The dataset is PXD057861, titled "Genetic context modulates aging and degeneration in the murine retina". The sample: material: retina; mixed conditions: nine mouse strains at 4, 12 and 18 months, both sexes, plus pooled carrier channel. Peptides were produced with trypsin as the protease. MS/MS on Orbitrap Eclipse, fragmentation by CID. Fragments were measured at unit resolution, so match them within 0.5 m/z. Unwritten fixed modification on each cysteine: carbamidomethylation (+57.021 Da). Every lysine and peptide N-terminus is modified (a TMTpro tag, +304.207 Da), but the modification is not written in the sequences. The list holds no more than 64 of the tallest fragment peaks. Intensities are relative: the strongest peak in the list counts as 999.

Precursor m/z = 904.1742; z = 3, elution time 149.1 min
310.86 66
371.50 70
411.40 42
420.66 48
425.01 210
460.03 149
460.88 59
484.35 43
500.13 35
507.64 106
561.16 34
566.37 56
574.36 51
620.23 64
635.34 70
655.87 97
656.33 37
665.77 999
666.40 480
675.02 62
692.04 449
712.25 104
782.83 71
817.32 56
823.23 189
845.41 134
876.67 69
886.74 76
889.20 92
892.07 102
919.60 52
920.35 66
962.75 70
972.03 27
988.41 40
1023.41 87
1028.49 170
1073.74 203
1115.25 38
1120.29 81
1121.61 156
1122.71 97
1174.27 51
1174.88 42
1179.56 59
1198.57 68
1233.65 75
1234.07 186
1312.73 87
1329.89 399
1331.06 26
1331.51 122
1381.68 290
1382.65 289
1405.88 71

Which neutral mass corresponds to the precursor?
Taking the proton mass 1.00728 off the m/z and then multiplying by 3 gives 2709.501 Da.

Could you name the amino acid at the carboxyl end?
Leucine or isoleucine [L/I].

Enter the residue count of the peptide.
Its length is 19 residues.

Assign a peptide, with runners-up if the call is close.
DSLDLASDFLPPIKETDLL
Certainty: near certain
Other possibilities: none

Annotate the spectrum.
665.77 y9^2 | 1329.89 y9 | 1381.68 b10 | 1382.65 b10 iso1 | 425.01 b5^2 | 1234.07 b17^2 | 1121.61 b8 | 845.41 b13^2 | 1122.71 b8 iso1 | 1312.73 y9-NH3 | 620.23 b3 | 919.60 b6 | 1331.06 y9 iso1